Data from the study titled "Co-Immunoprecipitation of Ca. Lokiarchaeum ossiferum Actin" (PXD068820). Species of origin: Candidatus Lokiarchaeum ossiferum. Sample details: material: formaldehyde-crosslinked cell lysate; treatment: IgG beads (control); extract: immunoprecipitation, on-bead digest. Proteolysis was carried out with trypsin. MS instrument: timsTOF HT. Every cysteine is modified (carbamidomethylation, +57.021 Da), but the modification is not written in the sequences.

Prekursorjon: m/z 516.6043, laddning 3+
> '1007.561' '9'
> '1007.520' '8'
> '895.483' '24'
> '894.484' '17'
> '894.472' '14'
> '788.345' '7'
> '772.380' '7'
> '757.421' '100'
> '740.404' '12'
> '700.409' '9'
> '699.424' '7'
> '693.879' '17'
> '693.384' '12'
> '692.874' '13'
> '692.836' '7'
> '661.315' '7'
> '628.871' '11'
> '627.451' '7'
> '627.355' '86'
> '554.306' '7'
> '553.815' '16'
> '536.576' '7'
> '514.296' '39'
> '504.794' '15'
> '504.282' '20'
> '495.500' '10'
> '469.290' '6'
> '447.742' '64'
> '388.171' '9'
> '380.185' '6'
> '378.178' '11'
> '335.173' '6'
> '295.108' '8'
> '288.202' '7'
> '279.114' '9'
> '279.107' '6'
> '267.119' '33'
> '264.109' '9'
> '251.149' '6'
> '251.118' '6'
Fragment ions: 251.149 = int. IH, 267.119 = a2, 279.114 = int. MF, 288.202 = y2, 295.108 = b2, 447.742 = y8^2+, 504.282 = y9^2+, 514.296 = y4, 553.815 = y10^2+, 627.355 = y11^2+, 692.874 = y12^2+, 700.409 = y6, 740.404 = y7-17, 757.421 = y7, 894.484 = y8, 1007.561 = y9
Call: YMFVIHGSVPELR
ID confidence: 99%
Formula: C72H110N18O18S | Monoisotopic mass: 1546.7966 Da | Explained intensity: 66% | Backbone bonds with an ion: 9 of 12 | Taxon: Candidatus Lokiarchaeum